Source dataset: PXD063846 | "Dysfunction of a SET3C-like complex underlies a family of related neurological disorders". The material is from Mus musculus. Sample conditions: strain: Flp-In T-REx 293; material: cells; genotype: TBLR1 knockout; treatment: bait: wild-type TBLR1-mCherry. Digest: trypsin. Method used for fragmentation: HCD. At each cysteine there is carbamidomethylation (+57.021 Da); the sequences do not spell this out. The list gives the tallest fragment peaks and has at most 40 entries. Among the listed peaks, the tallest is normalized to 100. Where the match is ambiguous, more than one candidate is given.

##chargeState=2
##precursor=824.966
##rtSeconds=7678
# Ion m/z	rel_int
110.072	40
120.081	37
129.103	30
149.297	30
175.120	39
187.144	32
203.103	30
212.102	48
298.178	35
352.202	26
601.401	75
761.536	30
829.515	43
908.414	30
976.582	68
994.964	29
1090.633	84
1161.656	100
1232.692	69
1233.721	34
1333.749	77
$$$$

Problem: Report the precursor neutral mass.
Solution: 1647.917 Da, where the mass equals 2 times (m/z − 1.00728).

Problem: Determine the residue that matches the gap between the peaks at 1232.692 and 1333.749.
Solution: The step is 101.057; threonine (T) has residue mass 101.048 and matches it.

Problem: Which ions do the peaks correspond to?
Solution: 120.081 = imm(F), 175.120 = y1, 203.103 = b2, 298.178 = b3-H2O, 601.401 = y5, 829.515 = y7, 976.582 = y8, 1090.633 = y9, 1161.656 = y10, 1232.692 = y11, 1333.749 = y12

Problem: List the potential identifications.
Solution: TTITAANFIDVIITR, very strong

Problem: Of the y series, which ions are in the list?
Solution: y1, y5, y7, y8, y9, y10, y11 and y12.